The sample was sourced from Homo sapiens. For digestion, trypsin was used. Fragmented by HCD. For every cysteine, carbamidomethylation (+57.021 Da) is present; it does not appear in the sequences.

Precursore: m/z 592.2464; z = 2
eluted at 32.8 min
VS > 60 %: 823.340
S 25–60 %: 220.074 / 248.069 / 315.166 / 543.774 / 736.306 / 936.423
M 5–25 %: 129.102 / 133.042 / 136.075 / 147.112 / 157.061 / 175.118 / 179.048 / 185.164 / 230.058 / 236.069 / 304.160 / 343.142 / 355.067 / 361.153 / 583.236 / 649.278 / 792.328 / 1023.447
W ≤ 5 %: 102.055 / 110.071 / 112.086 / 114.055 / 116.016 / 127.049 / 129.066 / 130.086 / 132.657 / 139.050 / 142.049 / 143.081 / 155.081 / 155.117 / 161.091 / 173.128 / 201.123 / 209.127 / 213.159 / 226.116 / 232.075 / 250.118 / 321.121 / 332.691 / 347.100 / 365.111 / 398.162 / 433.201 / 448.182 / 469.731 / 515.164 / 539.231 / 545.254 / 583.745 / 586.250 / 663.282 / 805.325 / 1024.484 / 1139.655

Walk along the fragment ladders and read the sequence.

The neutral mass is 1182.478 Da for the 2+ precursor at m/z 592.2464.

The y series is read from the C-terminus and starts from water plus a proton (19.018):
y1 175.118: +156.100 = R
y2 304.160: +129.042 = E
y3 433.201: +129.041 = E
y5 649.278: +216.077 = a gap that could be D + T, or E + S
y6 736.306: +87.028 = S
y7 823.340: +87.034 = S
y8 936.423: +113.083 = L/I
y9 1023.447: +87.024 = S
Difference between MH+ and the last y ion: 160.04 = C(+57.02)

b series | from N-terminus | start H+ (1.007):
b2 248.069: +247.062 = a gap that could be C(+57.02) + S
b3 361.153: +113.084 = L/I
b4 448.182: +87.029 = S

Combined: CSLSS[216.077 Da]EER. These steps give only the mass of each gap. I and L are not distinguished.

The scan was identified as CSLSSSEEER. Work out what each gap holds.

216.077: SE, 216.075 by calculation
Peptide mass: 1182.482 Da (calculated).

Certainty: near certain
Explained peaks: Imm-E at 102.055, Imm-R-NH3 at 112.086, a1 at 133.042, internal SL-CO at 173.128, y1 at 175.118, internal SL at 201.123, a2 at 220.074, b2-H2O at 230.058, b2 at 248.069, y2 at 304.160, b3-H2O at 343.142, b3 at 361.153, y3 at 433.201, b4 at 448.182, prec-H2O^2 at 583.236, y5 at 649.278, y6 at 736.306, y7-H2O at 805.325, y7 at 823.340, y8 at 936.423, y9 at 1023.447